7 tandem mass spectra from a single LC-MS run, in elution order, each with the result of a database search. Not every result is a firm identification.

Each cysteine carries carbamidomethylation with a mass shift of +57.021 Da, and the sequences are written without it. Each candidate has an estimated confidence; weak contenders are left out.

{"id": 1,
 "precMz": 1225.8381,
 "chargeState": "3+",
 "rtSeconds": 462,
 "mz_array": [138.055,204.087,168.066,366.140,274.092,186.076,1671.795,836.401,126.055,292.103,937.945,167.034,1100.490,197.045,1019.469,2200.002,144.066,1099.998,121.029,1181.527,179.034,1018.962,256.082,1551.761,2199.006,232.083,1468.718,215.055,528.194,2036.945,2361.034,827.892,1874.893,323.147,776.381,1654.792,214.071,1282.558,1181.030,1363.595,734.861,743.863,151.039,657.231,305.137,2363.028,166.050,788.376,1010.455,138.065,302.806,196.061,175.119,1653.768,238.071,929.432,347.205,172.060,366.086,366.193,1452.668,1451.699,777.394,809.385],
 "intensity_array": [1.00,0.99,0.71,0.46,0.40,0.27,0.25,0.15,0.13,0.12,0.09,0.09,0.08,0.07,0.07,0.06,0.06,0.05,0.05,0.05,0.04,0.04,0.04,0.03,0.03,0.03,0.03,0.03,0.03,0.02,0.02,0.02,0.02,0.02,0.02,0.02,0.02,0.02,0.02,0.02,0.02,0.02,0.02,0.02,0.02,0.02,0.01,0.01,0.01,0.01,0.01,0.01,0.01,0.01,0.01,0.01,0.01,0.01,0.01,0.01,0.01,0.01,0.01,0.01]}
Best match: NAHGEEKEN[Glycan:HexNAc4Hex5NeuAc2]LTAR isolated at M+2 (probable)
Theoretical neutral mass: 3672.4791 Da | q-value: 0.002 | Protein's organism: Homo sapiens | Order taken from the database: N1-H3, G4-L10, T11-A12
Marked peaks:
| m/z | ion |
|---|---|
| 175.119 | y1 |
| 347.205 | y3 |
| 323.147 | b3 |
| 305.137 | b3-H2O |
| 138.055 | oxonium HexNAc fragment |
| 144.066 | oxonium HexNAc fragment |
| 168.066 | oxonium HexNAc-2H2O |
| 186.076 | oxonium HexNAc-H2O |
| 204.087 | oxonium HexNAc |
| 274.092 | oxonium NeuAc-H2O |
| 292.103 | oxonium NeuAc |
| 366.140 | oxonium HexHexNAc |
| 528.194 | oxonium Hex2HexNAc |
| 657.231 | oxonium HexHexNAcNeuAc |
| 734.861 | Y0++ |
| 836.401 | Y1++ |
| 937.945 | Y2++ |
| 1018.962 | Y3++ |
| 1099.998 | Y4++ |
| 1181.030 | Y5++ |
| 1468.718 | Y0 |
| 1671.795 | Y1 |
| 1874.893 | Y2 |
| 2036.945 | Y3 |
| 2199.006 | Y4 |
| 2361.034 | Y5 |
| 1019.469 | Y3++ iso1 |
| 1100.490 | Y4++ iso1 |
| 1181.527 | Y5++ iso1 |
| 2200.002 | Y4 iso1 |

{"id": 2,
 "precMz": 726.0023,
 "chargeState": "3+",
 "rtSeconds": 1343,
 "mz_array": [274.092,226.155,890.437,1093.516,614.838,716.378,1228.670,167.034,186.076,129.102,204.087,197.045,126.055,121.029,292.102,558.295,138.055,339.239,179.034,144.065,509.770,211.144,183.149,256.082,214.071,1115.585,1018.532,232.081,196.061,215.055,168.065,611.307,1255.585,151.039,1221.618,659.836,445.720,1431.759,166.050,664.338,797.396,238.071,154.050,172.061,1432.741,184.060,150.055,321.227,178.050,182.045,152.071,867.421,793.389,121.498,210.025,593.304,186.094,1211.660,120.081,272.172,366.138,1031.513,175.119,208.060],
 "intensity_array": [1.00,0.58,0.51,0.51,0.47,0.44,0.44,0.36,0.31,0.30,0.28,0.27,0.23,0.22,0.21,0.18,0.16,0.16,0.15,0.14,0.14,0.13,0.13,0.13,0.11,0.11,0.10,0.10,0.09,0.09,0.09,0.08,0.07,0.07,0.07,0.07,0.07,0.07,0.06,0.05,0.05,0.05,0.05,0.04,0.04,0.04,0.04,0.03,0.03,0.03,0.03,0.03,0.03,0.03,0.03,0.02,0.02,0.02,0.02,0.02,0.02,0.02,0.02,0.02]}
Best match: IPKPEASFSPR with O-linked sugar of composition HexNAc1Hex1NeuAc2 (+947.323 Da); the site is not settled (probable)
Marked peaks:
| m/z | ion |
|---|---|
| 175.119 | y1 |
| 272.172 | y2 |
| 593.304 | y5 |
| 664.338 | y6 |
| 793.389 | y7 |
| 890.437 | y8 |
| 445.720 | y8++ |
| 1018.532 | y9 |
| 509.770 | y9++ |
| 1115.585 | y10 |
| 558.295 | y10++ |
| 211.144 | b2 |
| 339.239 | b3 |
| 321.227 | b3-H2O |
| 183.149 | a2 |
| 138.055 | oxonium HexNAc fragment |
| 144.065 | oxonium HexNAc fragment |
| 168.065 | oxonium HexNAc-2H2O |
| 186.076 | oxonium HexNAc-H2O |
| 204.087 | oxonium HexNAc |
| 274.092 | oxonium NeuAc-H2O |
| 292.102 | oxonium NeuAc |
| 366.138 | oxonium HexHexNAc |
| 614.838 | Y0++ |
| 716.378 | Y1++ |
| 1228.670 | Y0 |
| 1431.759 | Y1 |
| 226.155 | internal PK |
| 120.081 | F immonium |

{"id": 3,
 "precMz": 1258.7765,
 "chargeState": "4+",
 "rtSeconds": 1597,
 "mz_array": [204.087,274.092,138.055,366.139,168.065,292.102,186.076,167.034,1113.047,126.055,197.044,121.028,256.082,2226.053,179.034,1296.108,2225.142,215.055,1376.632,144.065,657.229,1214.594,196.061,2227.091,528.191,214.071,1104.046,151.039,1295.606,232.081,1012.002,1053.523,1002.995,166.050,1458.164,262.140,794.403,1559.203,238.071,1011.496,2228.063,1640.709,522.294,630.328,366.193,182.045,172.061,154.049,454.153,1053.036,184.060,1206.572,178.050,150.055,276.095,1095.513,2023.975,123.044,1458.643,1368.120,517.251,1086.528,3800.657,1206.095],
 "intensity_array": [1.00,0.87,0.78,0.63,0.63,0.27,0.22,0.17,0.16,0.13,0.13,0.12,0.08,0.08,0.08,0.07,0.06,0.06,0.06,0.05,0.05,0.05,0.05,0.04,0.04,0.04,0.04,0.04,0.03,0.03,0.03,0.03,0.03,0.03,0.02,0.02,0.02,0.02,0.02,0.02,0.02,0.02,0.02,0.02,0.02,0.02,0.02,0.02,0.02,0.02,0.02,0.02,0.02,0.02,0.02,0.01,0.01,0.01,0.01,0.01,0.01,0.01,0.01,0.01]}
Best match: ELHHLQEQNVSNAFLDK carrying about 3010 Da of N-glycan of unsettled composition (probable)
Marked peaks:
| m/z | ion |
|---|---|
| 262.140 | y2 |
| 522.294 | y4 |
| 794.403 | y7 |
| 517.251 | b4 |
| 138.055 | oxonium HexNAc fragment |
| 144.065 | oxonium HexNAc fragment |
| 168.065 | oxonium HexNAc-2H2O |
| 186.076 | oxonium HexNAc-H2O |
| 204.087 | oxonium HexNAc |
| 366.139 | oxonium HexHexNAc |
| 528.191 | oxonium Hex2HexNAc |
| 1011.496 | Y0++ |
| 1113.047 | Y1++ |
| 1214.594 | Y2++ |
| 1295.606 | Y3++ |
| 1376.632 | Y4++ |
| 1012.002 | Y0++ iso1 |
| 1296.108 | Y3++ iso1 |

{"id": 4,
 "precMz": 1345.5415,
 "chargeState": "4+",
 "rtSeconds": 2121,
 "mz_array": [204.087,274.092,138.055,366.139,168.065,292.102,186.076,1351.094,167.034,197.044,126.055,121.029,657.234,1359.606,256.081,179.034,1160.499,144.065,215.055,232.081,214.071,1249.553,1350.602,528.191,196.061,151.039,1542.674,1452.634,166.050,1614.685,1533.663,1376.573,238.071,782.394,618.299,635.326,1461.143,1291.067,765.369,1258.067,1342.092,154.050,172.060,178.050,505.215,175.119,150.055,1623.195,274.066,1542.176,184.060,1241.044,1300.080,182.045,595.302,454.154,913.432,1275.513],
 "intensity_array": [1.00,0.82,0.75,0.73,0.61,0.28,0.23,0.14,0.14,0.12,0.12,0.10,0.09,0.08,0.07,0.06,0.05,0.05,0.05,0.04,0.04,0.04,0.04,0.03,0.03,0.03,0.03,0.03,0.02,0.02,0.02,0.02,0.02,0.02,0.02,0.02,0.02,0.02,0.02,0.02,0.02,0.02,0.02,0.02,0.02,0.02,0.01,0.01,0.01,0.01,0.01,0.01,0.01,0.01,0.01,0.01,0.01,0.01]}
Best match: QQQHLFGSNVTDCSGNFCLFR carrying about 2864 Da of N-glycan of unsettled composition (probable)
Marked peaks:
| m/z | ion |
|---|---|
| 175.119 | y1 |
| 595.302 | y4 |
| 913.432 | y7 |
| 1160.499 | y9 |
| 1275.513 | y10 |
| 1376.573 | y11 |
| 635.326 | b5 |
| 782.394 | b6 |
| 505.215 | b4-NH3 |
| 618.299 | b5-NH3 |
| 765.369 | b6-NH3 |
| 138.055 | oxonium HexNAc fragment |
| 144.065 | oxonium HexNAc fragment |
| 168.065 | oxonium HexNAc-2H2O |
| 186.076 | oxonium HexNAc-H2O |
| 204.087 | oxonium HexNAc |
| 366.139 | oxonium HexHexNAc |
| 528.191 | oxonium Hex2HexNAc |
| 1258.067 | Y0++ |
| 1359.606 | Y1++ |
| 1461.143 | Y2++ |
| 1542.176 | Y3++ |
| 1623.195 | Y4++ |
| 1542.674 | Y3++ iso1 |

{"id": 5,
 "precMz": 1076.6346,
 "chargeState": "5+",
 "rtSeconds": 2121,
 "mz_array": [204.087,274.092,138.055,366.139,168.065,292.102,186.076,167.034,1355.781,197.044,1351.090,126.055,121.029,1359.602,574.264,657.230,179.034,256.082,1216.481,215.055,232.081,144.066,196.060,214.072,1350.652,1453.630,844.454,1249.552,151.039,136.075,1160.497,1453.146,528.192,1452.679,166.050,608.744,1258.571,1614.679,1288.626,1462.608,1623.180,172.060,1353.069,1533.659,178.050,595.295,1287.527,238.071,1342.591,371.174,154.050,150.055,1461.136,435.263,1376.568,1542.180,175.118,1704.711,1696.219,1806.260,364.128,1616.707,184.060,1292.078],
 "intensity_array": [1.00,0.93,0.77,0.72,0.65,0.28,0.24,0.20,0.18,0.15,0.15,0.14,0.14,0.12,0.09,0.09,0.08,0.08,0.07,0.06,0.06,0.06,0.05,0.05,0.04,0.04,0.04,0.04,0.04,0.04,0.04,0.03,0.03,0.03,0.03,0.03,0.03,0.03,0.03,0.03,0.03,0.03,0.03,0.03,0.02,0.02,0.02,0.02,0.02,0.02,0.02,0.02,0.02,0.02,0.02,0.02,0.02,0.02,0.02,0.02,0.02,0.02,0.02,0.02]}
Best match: QQQHLFGSNVTDCSGNFCLFR with an N-glycan of about 2864 Da, composition not settled (probable)
Marked peaks:
| m/z | ion |
|---|---|
| 175.118 | y1 |
| 435.263 | y3 |
| 595.295 | y4 |
| 1160.497 | y9 |
| 1376.568 | y11 |
| 138.055 | oxonium HexNAc fragment |
| 144.066 | oxonium HexNAc fragment |
| 168.065 | oxonium HexNAc-2H2O |
| 186.076 | oxonium HexNAc-H2O |
| 204.087 | oxonium HexNAc |
| 366.139 | oxonium HexHexNAc |
| 528.192 | oxonium Hex2HexNAc |
| 1359.602 | Y1++ |
| 1461.136 | Y2++ |
| 1542.180 | Y3++ |
| 1623.180 | Y4++ |

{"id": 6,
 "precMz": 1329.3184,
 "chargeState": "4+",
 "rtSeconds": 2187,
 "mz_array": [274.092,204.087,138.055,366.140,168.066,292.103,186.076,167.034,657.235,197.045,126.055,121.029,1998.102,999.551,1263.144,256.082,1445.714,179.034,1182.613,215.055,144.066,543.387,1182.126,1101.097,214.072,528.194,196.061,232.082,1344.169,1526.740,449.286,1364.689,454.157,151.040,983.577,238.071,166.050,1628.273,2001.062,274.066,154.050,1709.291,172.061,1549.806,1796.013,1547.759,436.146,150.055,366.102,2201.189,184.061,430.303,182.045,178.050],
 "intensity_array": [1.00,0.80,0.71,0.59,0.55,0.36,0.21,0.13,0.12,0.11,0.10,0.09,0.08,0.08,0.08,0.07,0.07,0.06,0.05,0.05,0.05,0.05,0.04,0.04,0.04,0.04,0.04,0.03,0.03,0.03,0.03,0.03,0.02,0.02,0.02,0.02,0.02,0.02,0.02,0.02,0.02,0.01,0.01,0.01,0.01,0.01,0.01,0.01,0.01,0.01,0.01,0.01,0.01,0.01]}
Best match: VVLHPN[Glycan:HexNAc6Hex7NeuAc4]YSQVDIGLIK isolated at M+2 (probable)
Theoretical neutral mass: 5311.2316 Da | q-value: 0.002 | Protein's organism: Homo sapiens | Order taken from the database: V1-H4, P5-D11, G13-K16
Marked peaks:
| m/z | ion |
|---|---|
| 430.303 | y4 |
| 543.387 | y5 |
| 449.286 | b4 |
| 138.055 | oxonium HexNAc fragment |
| 144.066 | oxonium HexNAc fragment |
| 168.066 | oxonium HexNAc-2H2O |
| 186.076 | oxonium HexNAc-H2O |
| 204.087 | oxonium HexNAc |
| 274.092 | oxonium NeuAc-H2O |
| 292.103 | oxonium NeuAc |
| 366.140 | oxonium HexHexNAc |
| 528.194 | oxonium Hex2HexNAc |
| 657.235 | oxonium HexHexNAcNeuAc |
| 999.551 | Y1++ |
| 1101.097 | Y2++ |
| 1182.126 | Y3++ |
| 1263.144 | Y4++ |
| 1344.169 | Y5++ |
| 1998.102 | Y1 |
| 2201.189 | Y2 |

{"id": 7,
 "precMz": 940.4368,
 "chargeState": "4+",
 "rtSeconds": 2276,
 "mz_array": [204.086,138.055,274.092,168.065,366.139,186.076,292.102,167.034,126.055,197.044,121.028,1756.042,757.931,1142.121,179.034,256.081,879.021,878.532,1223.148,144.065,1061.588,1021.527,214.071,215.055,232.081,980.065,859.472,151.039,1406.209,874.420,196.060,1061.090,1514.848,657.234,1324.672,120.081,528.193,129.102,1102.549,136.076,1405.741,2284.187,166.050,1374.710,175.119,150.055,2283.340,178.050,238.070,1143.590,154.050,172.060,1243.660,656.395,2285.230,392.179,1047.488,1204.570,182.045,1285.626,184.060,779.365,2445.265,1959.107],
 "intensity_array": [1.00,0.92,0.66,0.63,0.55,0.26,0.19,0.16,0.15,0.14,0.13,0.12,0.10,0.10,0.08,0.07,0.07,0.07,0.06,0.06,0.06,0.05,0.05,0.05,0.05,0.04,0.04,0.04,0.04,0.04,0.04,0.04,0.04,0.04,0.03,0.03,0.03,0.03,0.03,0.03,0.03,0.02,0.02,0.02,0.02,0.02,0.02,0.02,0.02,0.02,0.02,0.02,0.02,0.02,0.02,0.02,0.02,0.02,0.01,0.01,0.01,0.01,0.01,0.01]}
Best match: no peptide assigned

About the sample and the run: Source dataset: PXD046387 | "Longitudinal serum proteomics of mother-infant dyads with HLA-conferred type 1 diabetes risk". Source species: Homo sapiens. Sample details: material: serum; clinical group: HLA-conferred type 1 diabetes risk; time: time of delivery. Enzyme: trypsin. Spectra from Q Exactive HF, fragmentation method HCD.